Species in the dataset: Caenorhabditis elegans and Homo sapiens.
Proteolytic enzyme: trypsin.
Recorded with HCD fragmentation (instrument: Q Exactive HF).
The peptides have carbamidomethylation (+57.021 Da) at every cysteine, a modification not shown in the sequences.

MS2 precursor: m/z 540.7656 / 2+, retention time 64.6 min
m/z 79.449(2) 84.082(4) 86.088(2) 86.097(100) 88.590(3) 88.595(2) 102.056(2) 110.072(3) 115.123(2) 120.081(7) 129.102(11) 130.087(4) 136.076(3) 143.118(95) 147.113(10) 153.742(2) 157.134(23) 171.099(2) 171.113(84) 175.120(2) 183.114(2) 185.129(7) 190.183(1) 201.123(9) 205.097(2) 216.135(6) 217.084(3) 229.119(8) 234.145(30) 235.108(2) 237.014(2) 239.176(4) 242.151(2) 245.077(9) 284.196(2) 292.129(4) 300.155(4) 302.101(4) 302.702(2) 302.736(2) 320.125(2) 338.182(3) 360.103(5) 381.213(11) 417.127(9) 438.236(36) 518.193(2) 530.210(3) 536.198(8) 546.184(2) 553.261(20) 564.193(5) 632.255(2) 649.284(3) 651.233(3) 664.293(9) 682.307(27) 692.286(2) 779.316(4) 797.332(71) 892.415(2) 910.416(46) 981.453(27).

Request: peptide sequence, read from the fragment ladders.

With m/z 540.7656 and charge 2+, the precursor has a neutral mass of 1079.517 Da.

y ions: C-terminus first, starting mass water plus a proton (19.018):
y1 147.113: +128.095 = K
y2 234.145: +87.032 = S
y3 381.213: +147.068 = F
y4 438.236: +57.023 = G
y5 553.261: +115.025 = D
y6 682.307: +129.046 = E
y7 797.332: +115.025 = D
y8 910.416: +113.084 = L/I
y9 981.453: +71.037 = A
The gap from the last y ion to the whole peptide (MH+) is 99.07, which corresponds to V

b series, N-terminal residue first, counted from a proton (1.007):
b2 171.113: +170.106 = possibly A + V, or G + L/I (order not shown)
b3 284.196: +113.083 = L/I

Answer: the peptide is VAIDEDGFSK, with calculated mass 1079.514 Da. The masses do not tell L from I, so that choice is not read from the ladders.

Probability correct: 99%
Fragment matches:
mz,ion
84.082,immonium K-NH3
86.097,immonium L/I
102.056,immonium E
120.081,immonium F
129.102,y1-H2O+
130.087,y1-NH3+
143.118,a2+
147.113,y1+
157.134,int. AI-CO
171.113,b2+
185.129,int. AI
201.123,int. ID-CO
205.097,int. GF
216.135,y2-H2O+
217.084,int. DE-CO
229.119,int. ID
234.145,y2+
235.108,int. FS
245.077,int. DE
284.196,b3+
292.129,int. GFS
300.155,int. AID
302.101,int. EDG
320.125,int. DGF
360.103,int. DED
381.213,y3+
417.127,int. DEDG
438.236,y4+
553.261,y5+
664.293,y6-H2O+
682.307,y6+
779.316,y7-H2O+
797.332,y7+
910.416,y8+
981.453,y9+